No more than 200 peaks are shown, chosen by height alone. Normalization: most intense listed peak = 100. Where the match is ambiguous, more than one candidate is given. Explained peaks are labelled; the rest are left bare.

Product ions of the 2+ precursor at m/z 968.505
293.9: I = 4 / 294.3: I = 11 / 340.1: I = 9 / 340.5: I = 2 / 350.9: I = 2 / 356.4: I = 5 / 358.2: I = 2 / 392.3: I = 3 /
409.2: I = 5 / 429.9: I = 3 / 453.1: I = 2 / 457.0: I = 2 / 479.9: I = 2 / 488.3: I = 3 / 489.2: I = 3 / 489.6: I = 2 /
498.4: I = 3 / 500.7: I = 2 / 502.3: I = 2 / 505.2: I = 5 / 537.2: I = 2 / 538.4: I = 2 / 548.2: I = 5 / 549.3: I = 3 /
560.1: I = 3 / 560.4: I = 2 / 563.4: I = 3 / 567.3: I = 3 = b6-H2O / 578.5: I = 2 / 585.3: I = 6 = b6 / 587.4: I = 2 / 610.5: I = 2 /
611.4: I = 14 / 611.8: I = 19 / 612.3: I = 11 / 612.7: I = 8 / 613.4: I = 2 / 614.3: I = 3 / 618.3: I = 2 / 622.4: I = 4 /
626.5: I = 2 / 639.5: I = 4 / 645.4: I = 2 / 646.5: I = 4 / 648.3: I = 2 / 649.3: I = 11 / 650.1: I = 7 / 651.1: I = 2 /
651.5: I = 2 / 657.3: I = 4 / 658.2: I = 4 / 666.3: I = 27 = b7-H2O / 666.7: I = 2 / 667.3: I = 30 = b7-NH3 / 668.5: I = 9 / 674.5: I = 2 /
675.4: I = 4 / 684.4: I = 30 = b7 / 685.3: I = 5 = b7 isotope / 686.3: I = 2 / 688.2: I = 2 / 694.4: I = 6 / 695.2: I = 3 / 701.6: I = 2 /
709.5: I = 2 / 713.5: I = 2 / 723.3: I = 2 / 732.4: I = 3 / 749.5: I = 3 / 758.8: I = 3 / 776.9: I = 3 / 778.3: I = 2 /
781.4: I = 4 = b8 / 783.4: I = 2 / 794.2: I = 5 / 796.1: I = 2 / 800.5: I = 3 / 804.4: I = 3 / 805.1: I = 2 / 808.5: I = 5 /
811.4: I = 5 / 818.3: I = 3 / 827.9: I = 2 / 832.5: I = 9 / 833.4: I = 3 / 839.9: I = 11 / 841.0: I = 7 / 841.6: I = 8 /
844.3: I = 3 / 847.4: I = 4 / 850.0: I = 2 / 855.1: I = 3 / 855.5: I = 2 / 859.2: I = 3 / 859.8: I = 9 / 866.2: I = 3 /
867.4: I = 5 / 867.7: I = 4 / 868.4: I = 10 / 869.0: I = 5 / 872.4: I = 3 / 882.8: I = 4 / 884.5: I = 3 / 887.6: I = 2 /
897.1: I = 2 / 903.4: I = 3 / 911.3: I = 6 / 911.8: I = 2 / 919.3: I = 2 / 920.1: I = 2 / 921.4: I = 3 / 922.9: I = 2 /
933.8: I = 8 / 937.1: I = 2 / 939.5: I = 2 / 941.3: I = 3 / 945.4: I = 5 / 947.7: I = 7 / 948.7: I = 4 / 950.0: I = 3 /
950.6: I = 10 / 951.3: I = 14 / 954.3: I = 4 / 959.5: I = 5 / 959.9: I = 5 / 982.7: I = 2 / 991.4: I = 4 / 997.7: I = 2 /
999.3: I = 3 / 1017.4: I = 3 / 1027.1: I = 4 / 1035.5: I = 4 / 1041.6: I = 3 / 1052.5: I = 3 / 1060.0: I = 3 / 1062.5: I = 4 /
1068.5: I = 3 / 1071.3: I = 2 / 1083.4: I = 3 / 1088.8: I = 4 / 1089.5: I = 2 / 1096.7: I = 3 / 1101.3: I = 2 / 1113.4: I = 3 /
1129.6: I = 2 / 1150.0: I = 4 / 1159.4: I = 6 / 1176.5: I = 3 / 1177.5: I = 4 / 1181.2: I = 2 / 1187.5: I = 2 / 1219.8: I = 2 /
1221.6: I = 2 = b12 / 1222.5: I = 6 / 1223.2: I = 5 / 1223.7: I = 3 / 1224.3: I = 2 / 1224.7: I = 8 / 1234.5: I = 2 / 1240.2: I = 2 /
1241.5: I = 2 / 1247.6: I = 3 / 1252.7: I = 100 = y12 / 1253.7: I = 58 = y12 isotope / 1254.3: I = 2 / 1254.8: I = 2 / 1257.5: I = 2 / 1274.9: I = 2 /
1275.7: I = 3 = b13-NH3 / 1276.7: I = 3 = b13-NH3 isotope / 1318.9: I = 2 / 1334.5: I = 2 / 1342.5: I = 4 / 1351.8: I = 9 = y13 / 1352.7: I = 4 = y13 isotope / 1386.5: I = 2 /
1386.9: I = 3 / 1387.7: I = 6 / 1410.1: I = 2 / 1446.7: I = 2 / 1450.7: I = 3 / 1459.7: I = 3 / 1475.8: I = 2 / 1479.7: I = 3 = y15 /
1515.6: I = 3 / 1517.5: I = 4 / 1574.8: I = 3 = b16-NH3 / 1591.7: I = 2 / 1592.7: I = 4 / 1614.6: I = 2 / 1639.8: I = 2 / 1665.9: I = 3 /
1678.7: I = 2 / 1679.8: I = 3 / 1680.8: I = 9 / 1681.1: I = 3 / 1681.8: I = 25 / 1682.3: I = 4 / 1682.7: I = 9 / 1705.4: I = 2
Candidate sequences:
1. NLQTGAVPPIDDAEGIIGR - probable
Modified residues: none
Monoisotopic mass: 1935.0062 Da
Cleavages seen: 5 of 18
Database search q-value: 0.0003
Protein match: Thioesterase domain-containing protein (AB1Y20_006629, A0AB34IYX9)
Residues: 161-179
Protein's organism: Prymnesium parvum

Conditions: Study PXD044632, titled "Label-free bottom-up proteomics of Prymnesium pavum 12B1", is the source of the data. Sample source (organism): Prymnesium parvum. Conditions of this sample: strain: 12B1; material: lyophilized cell pellet; extract: tryptic peptides (urea/SDS lysate). The sample was digested using trypsin. Recorded with CID fragmentation (instrument: Orbitrap Fusion). MS2 resolution: low (0.5 m/z tolerance).